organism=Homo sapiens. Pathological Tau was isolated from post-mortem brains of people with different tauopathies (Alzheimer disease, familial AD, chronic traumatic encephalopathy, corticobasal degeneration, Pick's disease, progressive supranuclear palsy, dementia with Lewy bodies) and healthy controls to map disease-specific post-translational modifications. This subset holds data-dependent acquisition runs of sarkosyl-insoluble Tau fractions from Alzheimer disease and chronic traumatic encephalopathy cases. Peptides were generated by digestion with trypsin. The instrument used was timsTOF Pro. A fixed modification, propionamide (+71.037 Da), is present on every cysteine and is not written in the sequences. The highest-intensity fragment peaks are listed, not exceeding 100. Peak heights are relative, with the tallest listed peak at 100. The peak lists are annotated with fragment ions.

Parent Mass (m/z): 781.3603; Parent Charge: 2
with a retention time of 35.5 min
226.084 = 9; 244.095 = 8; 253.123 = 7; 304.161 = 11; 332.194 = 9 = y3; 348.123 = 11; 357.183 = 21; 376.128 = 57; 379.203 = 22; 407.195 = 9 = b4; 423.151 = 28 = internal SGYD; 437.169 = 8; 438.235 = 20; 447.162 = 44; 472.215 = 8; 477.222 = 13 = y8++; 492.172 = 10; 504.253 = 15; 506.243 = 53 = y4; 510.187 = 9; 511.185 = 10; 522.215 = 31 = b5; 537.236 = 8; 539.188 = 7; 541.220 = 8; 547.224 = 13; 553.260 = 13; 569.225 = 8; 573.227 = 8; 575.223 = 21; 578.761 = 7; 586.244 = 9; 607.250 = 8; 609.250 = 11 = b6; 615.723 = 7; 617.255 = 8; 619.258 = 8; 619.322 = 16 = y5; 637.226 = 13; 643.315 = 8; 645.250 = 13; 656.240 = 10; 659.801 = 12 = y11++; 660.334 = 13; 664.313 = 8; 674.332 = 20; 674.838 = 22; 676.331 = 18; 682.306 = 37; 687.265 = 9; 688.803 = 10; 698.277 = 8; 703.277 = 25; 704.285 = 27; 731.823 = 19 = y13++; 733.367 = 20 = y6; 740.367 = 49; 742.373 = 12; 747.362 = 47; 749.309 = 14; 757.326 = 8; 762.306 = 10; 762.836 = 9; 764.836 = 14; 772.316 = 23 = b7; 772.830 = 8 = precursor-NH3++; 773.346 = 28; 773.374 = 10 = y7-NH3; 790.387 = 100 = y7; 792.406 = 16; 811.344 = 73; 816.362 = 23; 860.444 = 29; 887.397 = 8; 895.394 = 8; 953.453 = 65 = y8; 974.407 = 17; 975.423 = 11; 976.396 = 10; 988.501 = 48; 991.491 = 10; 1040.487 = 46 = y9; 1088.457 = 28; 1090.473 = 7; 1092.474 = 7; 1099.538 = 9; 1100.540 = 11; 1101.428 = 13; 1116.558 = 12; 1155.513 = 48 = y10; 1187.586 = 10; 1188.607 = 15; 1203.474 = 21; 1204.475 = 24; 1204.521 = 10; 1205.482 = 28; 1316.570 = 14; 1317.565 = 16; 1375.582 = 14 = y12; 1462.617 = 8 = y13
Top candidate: VSGYDSYGNICGQK, firm
Error: +11.6 ppm | Intensity explained: 29% | Cleavages seen: 11 of 13 | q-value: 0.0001 | Protein match: Choline transporter-like protein 1 (SLC44A1, Q8WWI5) | Position in protein: 59-72 | Precursor neutral mass: 1560.706 Da | Termini: one end was not made by the enzyme | Residues the ladder does not order: G12-K14